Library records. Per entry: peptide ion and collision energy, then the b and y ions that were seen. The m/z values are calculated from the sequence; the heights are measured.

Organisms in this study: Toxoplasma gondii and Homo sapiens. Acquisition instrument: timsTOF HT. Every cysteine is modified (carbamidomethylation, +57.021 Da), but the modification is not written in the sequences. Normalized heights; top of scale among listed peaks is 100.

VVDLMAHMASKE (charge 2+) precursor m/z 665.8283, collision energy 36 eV
mz[314.171]=51 b3
mz[363.187]=100 y3
mz[427.255]=43 b4
mz[558.296]=55 b5
mz[565.265]=62 y5
mz[629.333]=38 b6
mz[702.324]=45 y6
mz[766.392]=48 b7
mz[773.361]=33 y7
mz[897.432]=38 b8
mz[904.402]=28 y8
mz[968.469]=48 b9
mz[1017.486]=31 y9
mz[1132.513]=63 y10
mz[1231.581]=33 y11

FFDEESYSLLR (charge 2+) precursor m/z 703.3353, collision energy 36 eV
mz[488.319]=38 y4
mz[738.414]=58 y6
mz[867.457]=100 y7
mz[996.500]=53 y8
mz[1005.384]=66 b8
mz[1111.527]=79 y9

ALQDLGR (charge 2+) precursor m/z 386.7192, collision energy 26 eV
mz[232.140]=28 y2
mz[345.224]=25 y3
mz[460.251]=54 y4
mz[588.310]=100 y5
mz[701.394]=20 y6

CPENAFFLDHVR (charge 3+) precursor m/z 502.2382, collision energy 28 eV
mz[258.091]=74 b2
mz[274.187]=38 y2
mz[387.133]=69 b3
mz[393.716]=45 y6^2
mz[411.246]=60 y3
mz[467.251]=75 y7^2
mz[501.176]=61 b4
mz[526.273]=100 y4
mz[559.791]=39 y9^2
mz[572.213]=48 b5
mz[624.312]=85 y10^2
mz[639.357]=74 y5
mz[719.282]=40 b6
mz[786.426]=51 y6
mz[866.350]=53 b7
mz[933.494]=29 y7
mz[1004.531]=34 y8

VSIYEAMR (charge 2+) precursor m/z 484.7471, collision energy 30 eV
mz[377.197]=69 y3
mz[506.239]=71 y4
mz[669.302]=100 y5
mz[782.387]=42 y6
mz[869.419]=58 y7